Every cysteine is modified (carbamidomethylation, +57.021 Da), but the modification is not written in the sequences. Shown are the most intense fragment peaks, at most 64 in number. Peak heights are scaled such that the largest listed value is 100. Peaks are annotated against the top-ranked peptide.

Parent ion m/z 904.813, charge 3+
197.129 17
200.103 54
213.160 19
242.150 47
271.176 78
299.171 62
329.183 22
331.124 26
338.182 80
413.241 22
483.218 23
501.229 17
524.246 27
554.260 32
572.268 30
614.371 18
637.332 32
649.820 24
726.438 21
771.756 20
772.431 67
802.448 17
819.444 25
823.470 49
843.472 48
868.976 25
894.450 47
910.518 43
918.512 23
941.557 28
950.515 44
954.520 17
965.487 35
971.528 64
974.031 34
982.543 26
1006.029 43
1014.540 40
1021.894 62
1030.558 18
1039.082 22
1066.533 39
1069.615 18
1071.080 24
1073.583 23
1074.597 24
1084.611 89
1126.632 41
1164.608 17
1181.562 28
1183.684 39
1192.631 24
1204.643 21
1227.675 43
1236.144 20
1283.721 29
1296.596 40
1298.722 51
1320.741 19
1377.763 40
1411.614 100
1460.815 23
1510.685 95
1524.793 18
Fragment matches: 614.371 -> y6 | 772.431 -> y8 | 843.472 -> y9 | 971.528 -> y10 | 1084.611 -> y11 | 1183.684 -> y12 | 1320.741 -> y13 | 1377.763 -> y14 | 1524.793 -> y15 | 819.444 -> y16^2 | 868.976 -> y17^2 | 950.515 -> y18^2 | 1014.540 -> y19^2 | 1071.080 -> y20^2 | 1192.631 -> y23^2 | 1236.144 -> y24^2 | 242.150 -> b3 | 329.183 -> b4 | 501.229 -> b6 | 572.268 -> b7 | 299.171 -> y6-17^2 | 918.512 -> y18-64^2 | 982.543 -> y19-64^2 | 1006.029 -> y19-17^2 | 1039.082 -> y20-64^2 | 483.218 -> b6-18 | 554.260 -> b7-18 | 331.124 -> SGDA internal
Rank 1: AGLSGDAIQYVIM[Oxidation]GHVIQAGTGPITAR
Estimated confidence: 0.99
Formula: C118H194N34O37S
Calculated mass: 2711.4065 Da
Intensity explained: 42%
Backbone bonds with an ion: 17 of 26
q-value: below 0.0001
From protein: Probable acetyl-CoA acetyltransferase (atoB, Q0RDD4)
Position in protein: 41-67
Precursor neutral mass: 2711.417 Da
Residues whose order the peaks leave open: A1-L3, G5-D6, G20-T21, G22-R27

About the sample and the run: Species sampled: Frankia alni ACN14a. Sample details: strain: ACN14a. Digestion enzyme: trypsin. Acquisition was done on Q Exactive.